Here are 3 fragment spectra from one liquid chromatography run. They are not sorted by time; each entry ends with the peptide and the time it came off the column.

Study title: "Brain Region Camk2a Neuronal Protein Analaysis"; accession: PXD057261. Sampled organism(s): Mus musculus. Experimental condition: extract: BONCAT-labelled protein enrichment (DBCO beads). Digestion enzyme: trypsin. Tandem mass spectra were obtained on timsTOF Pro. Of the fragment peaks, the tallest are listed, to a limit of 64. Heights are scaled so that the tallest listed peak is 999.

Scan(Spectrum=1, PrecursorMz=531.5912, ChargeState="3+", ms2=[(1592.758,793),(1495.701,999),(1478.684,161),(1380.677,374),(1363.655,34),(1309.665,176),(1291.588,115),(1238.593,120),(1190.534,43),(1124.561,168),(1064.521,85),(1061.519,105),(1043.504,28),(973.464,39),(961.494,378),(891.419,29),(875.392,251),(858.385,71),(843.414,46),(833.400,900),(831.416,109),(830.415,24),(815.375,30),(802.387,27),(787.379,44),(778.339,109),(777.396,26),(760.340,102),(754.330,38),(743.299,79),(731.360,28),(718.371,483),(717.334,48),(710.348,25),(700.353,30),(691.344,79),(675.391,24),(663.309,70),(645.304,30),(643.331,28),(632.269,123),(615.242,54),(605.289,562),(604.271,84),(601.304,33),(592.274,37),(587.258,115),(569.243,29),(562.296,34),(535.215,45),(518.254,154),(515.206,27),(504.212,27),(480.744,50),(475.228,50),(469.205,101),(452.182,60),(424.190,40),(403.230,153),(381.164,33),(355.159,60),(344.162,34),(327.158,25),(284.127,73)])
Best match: PDAANYKDISDVER
Reliability: 99%
Interpreted peaks: 284.13 -> b3 | 355.16 -> b4 | 403.23 -> y3 | 452.18 -> b5-NH3 | 469.21 -> b5 | 518.25 -> y4 | 587.26 -> b11-NH3^2 | 604.27 -> a6 | 605.29 -> y5 | 615.24 -> b6-NH3 | 632.27 -> b6 | 645.30 -> b12^2 | 718.37 -> y6 | 833.40 -> y7 | 875.39 -> b8 | 961.49 -> y8 | 1124.56 -> y9 | 1190.53 -> b11 | 1238.59 -> y10 | 1363.66 -> y12-NH3 | 1380.68 -> y12 | 1478.68 -> y13-NH3 | 1495.70 -> y13 | 1592.76 -> prec
Elution time: 11.4 minutes

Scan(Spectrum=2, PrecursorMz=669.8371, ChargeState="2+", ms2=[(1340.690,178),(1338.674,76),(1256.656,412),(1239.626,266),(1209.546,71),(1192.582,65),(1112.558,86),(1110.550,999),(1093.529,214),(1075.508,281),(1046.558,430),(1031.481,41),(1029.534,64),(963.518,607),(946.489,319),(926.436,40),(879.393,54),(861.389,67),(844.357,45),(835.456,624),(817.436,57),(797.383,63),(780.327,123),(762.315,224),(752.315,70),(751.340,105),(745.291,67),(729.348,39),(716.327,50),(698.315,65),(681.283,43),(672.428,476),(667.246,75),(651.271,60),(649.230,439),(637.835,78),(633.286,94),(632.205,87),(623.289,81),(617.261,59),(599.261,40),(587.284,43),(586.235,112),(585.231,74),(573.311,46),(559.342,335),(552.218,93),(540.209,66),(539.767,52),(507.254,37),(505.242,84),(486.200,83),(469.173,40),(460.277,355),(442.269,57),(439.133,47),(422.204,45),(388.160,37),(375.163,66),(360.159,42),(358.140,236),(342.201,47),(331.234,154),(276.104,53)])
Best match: EVM(ox)QM(diox)LVELAK
Reliability: 90%
Interpreted peaks: 331.23 -> y3 | 342.20 -> internal LVE | 358.14 -> b3-H2O | 439.13 -> internal M(ox)QM(diox) | 442.27 -> y4-H2O | 460.28 -> y4 | 486.20 -> b4-H2O | 552.22 -> internal M(ox)QM(diox)L | 559.34 -> y5 | 637.84 -> prec-CH4SO^2 | 649.23 -> b5-H2O | 667.25 -> b5 | 672.43 -> y6 | 716.33 -> b6-CH4SO | 762.32 -> b6-H2O | 780.33 -> b6 | 817.44 -> y7-H2O | 835.46 -> y7 | 861.39 -> b7-H2O | 879.39 -> b7 | 946.49 -> y8-NH3 | 963.52 -> y8 | 1046.56 -> y9-CH4SO | 1093.53 -> y9-NH3 | 1110.55 -> y9
Elution time: 18.5 minutes

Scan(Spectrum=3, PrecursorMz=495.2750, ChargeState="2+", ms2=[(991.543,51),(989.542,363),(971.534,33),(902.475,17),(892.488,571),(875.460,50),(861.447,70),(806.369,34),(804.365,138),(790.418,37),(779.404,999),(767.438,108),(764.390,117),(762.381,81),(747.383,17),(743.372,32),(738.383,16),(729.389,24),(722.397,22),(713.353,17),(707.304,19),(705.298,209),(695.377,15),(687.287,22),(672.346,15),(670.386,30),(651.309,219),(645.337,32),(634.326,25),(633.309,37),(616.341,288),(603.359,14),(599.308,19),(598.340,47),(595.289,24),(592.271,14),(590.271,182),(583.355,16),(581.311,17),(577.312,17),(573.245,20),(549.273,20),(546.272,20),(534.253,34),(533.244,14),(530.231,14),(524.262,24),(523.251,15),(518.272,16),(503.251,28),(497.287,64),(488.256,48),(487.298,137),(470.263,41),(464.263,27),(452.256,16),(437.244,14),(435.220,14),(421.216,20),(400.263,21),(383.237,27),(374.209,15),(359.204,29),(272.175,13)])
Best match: PLYESPRK
Reliability: 99%
Interpreted peaks: 374.21 -> b3 | 383.24 -> y3-NH3 | 400.26 -> y3 | 487.30 -> y4 | 503.25 -> b4 | 599.31 -> y5-NH3 | 616.34 -> y5 | 762.38 -> y6-NH3 | 779.40 -> y6 | 875.46 -> y7-NH3 | 892.49 -> y7 | 989.54 -> prec
Elution time: 9.9 minutes